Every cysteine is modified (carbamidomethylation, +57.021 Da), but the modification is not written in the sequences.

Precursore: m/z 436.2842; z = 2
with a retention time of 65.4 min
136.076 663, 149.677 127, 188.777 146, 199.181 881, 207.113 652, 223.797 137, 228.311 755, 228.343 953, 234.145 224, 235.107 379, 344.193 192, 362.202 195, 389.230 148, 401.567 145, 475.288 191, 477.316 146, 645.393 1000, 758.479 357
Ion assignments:
234.145 y2
362.202 y3
475.288 y4
645.393 y6
758.479 y7
344.193 y3-H2O
199.181 a2
Match: ILGILQSK
Confidence in the match: almost certain, 99%
Modified residues: none
Molecular formula: C40H74N10O11
Calculated mass: 870.5539 Da
Precursor error: -0.0 ppm
Intensity explained: 42%
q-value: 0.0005
Protein match: Septum site-determining protein MinD (minD_2, A0AAX2J456)
Organism: Kingella kingae
Order not fixed by the main ion series: G3-I4, S7-K8

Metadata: The sample material stems from Kingella kingae PYKK081. Pili sheared from plate-grown bacteria, ultracentrifuged and ammonium sulfate precipitated; PreOmics iST in-solution LysC/trypsin digestion; nano UPLC on Orbitrap Exploris 480, data-dependent acquisition; MaxQuant search. Conditions of this sample: strain: KK03; genotype: wild type; material: purified type IV pili; medium: chocolate agar. Digest: trypsin. The spectra were recorded on Orbitrap Exploris 480.